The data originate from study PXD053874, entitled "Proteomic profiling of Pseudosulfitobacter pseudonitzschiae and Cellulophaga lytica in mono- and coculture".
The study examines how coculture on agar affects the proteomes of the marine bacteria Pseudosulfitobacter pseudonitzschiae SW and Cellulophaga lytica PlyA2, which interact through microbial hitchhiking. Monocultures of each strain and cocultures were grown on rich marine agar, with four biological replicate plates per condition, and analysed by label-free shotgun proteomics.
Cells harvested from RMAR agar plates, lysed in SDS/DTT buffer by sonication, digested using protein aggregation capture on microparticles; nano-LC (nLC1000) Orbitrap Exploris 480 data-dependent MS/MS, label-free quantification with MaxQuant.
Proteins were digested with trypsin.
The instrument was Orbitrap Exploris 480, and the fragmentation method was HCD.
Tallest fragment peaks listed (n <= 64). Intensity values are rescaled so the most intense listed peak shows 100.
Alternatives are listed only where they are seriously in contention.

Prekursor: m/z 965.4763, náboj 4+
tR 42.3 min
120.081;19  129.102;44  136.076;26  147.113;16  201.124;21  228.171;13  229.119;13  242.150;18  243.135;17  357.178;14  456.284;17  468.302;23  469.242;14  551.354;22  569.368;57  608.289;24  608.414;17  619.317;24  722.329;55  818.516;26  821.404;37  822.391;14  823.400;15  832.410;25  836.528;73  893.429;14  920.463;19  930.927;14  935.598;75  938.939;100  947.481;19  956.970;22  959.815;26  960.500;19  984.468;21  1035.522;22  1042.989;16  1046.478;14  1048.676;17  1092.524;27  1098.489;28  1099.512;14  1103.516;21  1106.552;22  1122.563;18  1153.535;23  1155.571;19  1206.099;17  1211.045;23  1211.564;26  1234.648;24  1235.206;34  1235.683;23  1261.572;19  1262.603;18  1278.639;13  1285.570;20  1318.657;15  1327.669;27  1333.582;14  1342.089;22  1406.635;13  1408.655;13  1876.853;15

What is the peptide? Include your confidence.
EVVKIPGIVLENM(ox)DTNVDPKQDFYNYVNGSWMK
Est. probability: 99%

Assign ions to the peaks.
immonium F (120.081), y1-H2O (129.102), immonium Y (136.076), y1 (147.113), a2 (201.124), int(VK) (228.171), b2 (229.119), int(LE) (243.135), int(LEN) (357.178), b4 (456.284), b9++ (468.302), int(DPKQ) (469.242), b5-H2O (551.354), b5 (569.368), y5 (608.289), y6 (722.329), b8-H2O (818.516), y7 (821.404), b8 (836.528), b9 (935.598), y15++ (938.939), y8 (984.468), b10 (1048.676), y19++ (1153.535), y20++ (1211.045), y10 (1261.572), y11 (1408.655), y15 (1876.853)